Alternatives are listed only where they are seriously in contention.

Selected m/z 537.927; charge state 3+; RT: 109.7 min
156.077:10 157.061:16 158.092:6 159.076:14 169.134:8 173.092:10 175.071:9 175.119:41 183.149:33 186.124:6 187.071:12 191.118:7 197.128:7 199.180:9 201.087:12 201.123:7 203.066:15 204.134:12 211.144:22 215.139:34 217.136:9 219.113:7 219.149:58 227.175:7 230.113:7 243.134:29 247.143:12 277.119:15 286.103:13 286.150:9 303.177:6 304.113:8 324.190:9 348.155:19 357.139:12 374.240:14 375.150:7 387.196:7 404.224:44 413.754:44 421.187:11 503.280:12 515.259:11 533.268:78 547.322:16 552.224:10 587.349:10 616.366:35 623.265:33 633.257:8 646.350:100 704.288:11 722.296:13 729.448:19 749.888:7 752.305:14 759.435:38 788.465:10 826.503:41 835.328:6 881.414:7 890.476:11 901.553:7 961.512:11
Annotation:
ion	m/z
y1 +R	175.119
y2 +Q	303.177
y3 +T	404.224
y4 +E	533.268
y5 +L	646.350
y6 +I	759.435
y7 +M	890.476
y8 +A	961.512
b2 +SD	203.066
b3 +T	304.113
b4 +A	375.150
b7 +FEA	722.296
y1-NH3	158.092
y2-NH3	286.150
y3-NH3	387.196
y4-H2O	515.259
b3-H2O	286.103
b4-H2O	357.139
b6-H2O	633.257
b7-H2O	704.288
b8-H2O	835.328
a2	175.071
int. TA	173.092
int. AF-CO	191.118
int. IL-CO	199.180
int. EA	201.087
int. LE-CO	215.139
int. AF	219.113
int. IL	227.175
int. TQ	230.113
int. LE	243.134
int. FE	277.119
int. AFE	348.155
Suggested sequence: SDTAFEAMILETQR (very strong, 99%)
Formula: C68H110N18O25S
Calculated monoisotopic mass: 1610.7610 Da
Bond coverage: 11 of 13
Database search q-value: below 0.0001
Protein match: Uncharacterized protein (SPO3325, Q5LN87)
Location: 2-15
Species: Ruegeria pomeroyi
Neutral mass: 1610.759 Da

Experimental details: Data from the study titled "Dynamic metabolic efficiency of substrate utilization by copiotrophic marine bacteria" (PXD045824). Species in the dataset: Alteromonas macleodii and Ruegeria pomeroyi DSS-3. Recorded for this sample: strain: DSS-3; material: cells; medium: acetate. Protease: trypsin. The spectra were recorded on Orbitrap Fusion.